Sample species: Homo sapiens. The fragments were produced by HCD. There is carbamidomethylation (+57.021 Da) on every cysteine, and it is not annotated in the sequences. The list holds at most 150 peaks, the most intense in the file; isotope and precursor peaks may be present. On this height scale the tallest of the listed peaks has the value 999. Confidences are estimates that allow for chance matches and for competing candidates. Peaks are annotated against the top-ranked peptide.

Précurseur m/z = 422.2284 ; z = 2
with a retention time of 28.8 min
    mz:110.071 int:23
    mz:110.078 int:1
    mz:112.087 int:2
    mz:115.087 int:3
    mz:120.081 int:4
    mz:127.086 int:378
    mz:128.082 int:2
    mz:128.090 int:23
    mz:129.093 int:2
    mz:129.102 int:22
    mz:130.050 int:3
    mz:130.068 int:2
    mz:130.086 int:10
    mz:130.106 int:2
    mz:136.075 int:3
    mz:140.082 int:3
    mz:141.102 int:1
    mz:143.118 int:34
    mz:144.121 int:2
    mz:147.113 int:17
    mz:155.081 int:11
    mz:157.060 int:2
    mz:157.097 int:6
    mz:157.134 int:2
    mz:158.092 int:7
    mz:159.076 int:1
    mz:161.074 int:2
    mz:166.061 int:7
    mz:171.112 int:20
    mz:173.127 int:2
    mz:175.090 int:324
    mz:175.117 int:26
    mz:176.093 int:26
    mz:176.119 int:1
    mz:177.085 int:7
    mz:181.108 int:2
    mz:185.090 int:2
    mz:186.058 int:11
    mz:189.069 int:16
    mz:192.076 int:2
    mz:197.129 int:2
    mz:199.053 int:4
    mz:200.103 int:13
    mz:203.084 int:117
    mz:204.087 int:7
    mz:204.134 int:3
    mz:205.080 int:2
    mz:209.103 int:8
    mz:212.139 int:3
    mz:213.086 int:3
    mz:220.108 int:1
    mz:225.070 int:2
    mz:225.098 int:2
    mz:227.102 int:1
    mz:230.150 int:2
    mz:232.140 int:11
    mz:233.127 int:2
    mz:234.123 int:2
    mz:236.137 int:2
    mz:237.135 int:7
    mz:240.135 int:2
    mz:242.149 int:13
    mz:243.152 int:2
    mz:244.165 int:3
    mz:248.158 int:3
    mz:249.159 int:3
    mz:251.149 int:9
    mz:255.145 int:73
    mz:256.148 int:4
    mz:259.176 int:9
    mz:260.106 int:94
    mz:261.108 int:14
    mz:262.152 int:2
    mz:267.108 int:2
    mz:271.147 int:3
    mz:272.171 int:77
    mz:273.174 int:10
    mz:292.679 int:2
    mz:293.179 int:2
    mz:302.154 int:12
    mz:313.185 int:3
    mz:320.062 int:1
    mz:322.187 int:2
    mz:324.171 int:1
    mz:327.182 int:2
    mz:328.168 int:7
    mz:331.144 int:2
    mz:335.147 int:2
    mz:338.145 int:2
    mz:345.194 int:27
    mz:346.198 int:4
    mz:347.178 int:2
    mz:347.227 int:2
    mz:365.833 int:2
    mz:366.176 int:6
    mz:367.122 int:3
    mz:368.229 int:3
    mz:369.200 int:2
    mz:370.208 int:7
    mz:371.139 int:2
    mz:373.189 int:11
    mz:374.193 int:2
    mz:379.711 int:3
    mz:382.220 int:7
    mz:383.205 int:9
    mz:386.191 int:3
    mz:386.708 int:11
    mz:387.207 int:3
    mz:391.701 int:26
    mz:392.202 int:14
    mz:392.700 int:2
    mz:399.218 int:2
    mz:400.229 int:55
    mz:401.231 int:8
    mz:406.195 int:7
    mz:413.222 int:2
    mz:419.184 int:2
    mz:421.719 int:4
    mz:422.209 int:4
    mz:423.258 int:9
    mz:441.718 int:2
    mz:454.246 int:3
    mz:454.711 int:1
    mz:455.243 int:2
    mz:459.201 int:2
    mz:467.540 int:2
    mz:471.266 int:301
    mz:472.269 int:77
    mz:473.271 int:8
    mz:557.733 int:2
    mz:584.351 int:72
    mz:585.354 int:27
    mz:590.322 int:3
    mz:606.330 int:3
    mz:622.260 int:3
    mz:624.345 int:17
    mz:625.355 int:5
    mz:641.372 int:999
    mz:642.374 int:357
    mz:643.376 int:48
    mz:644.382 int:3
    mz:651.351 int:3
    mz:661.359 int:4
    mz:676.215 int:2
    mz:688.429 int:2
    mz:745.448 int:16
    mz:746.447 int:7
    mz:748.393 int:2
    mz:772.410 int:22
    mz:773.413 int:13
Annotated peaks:
| m/z | ion |
|---|---|
| 175.117 | y1+ +R |
| 272.171 | y2+ +P |
| 400.229 | y3+ +Q |
| 471.266 | y4+ +A |
| 236.137 | y4++ |
| 584.351 | y5+ +L |
| 292.679 | y5++ |
| 641.372 | y6+ +G |
| 772.410 | y7+ +M |
| 386.708 | y7++ |
| 203.084 | b2+ +AM |
| 260.106 | b3+ +G |
| 373.189 | b4+ +L |
| 158.092 | y1-NH3+ |
| 255.145 | y2-NH3+ |
| 382.220 | y3-H2O+ |
| 383.205 | y3-NH3+ |
| 624.345 | y6-NH3+ |
| 175.090 | a2+ |
| 345.194 | a4+ |
| 413.222 | precursor-H2O++ |
| 143.118 | GL-CO internal |
| 161.074 | MG-CO internal |
| 171.112 | GL internal |
| 189.069 | MG internal |
| 200.103 | AQ internal |
| 242.149 | GLA internal |
| 302.154 | MGL internal |
| 313.185 | LAQ internal |
| 370.208 | GLAQ internal |
| 112.087 | immonium R-NH3 |
| 144.121 | GL-CO internal M+1 |
| 176.093 | a2+ M+1 |
| 176.119 | y1+ M+1 |
| 204.087 | b2+ M+1 |
| 243.152 | GLA internal M+1 |
| 256.148 | y2-NH3+ M+1 |
| 261.108 | b3+ M+1 |
| 273.174 | y2+ M+1 |
| 346.198 | a4+ M+1 |
| 374.193 | b4+ M+1 |
| 387.207 | y7++ M+1 |
| 401.231 | y3+ M+1 |
| 472.269 | y4+ M+1 |
| 473.271 | y4+ M+2 |
| 585.354 | y5+ M+1 |
| 625.355 | y6-NH3+ M+1 |
| 642.374 | y6+ M+1 |
| 643.376 | y6+ M+2 |
| 644.382 | y6+ M+3 |
| 773.413 | y7+ M+1 |
Interpretation: AMGLAQPR - very strong
PTMs: none | Backbone bonds with an ion: 7 of 7 | Taxon: Homo sapiens | Observed mass: 842.442 Da | Order not shown by the fragments: none